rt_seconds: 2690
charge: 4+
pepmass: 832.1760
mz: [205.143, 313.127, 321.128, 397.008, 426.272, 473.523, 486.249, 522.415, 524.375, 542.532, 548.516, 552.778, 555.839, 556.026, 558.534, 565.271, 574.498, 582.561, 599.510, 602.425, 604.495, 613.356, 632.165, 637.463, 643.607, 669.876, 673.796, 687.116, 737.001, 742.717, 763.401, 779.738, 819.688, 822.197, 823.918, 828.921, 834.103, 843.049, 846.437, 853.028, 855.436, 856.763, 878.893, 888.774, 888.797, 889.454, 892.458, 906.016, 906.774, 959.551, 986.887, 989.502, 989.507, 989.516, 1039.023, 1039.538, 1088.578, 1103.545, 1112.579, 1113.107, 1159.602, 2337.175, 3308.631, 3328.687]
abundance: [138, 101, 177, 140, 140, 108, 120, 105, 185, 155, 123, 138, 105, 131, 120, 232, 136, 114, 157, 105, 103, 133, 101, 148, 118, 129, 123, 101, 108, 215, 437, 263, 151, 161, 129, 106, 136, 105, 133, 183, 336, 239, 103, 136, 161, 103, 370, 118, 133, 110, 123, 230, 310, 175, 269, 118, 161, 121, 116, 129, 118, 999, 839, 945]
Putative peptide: KQLTHLLIYNNGEHPHQAQNPEVVDFAGR (confidence 90%)
PTMs: none
Theoretical neutral mass: 3324.6752 Da
Precursor mass error: -0.1 ppm
Matched intensity: 30%
Observed mass: 3324.675 Da
Ions assigned:
ion	m/z
y9-H2O++	486.249
b9++	555.839
y5	565.271
b11++	669.876
y7	763.401
b20+++	779.738
y15-H2O++	823.918
y8	892.458
y24+++	906.774
y9	989.507
b18-H2O++	1039.023
b18-NH3++	1039.538
y10	1103.545
b20	2337.175

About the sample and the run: Sample organism: Caulobacter vibrioides NA1000. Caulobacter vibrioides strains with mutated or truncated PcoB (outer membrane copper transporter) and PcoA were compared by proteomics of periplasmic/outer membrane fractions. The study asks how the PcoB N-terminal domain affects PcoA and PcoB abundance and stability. Sample details: strain: NA1000; medium: PYE. Protein digestion was performed with trypsin. For these measurements the instrument was timsTOF Pro.